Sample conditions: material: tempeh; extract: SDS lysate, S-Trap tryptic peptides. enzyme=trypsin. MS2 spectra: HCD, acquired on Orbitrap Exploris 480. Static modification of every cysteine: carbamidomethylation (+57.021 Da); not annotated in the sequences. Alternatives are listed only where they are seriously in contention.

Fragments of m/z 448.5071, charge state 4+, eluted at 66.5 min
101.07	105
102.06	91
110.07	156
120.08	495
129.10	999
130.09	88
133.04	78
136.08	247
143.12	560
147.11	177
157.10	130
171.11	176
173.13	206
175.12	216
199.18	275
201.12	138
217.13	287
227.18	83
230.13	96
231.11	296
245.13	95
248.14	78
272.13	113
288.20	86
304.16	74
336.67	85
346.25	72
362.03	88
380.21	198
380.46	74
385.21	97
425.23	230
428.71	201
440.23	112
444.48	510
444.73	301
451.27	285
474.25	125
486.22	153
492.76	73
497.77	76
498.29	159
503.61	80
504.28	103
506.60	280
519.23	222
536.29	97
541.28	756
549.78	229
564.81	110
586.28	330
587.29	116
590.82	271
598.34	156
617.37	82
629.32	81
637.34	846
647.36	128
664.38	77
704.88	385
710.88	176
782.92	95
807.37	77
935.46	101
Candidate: IIGVDLVSSRFEEAKK, probability 99%
Mass error: +3.1 ppm
Bonds covered: 8 of 15
Fragment matches: y(1)-H2O 129.10, y(9)^2+ 541.28, imm F 120.08, y(12)^2+ 704.88, a(2) 199.18, y(10)^2+ 590.82, y(1) 147.11, b(5) 498.29, y(11)^2+ 647.36, internal GVD 272.13, internal IGVD 385.21, y(14)^2+ 782.92, imm E 102.06, y(1)-NH3 130.09, b(2) 227.18, y(8)^2+ 497.77, y(3) 346.25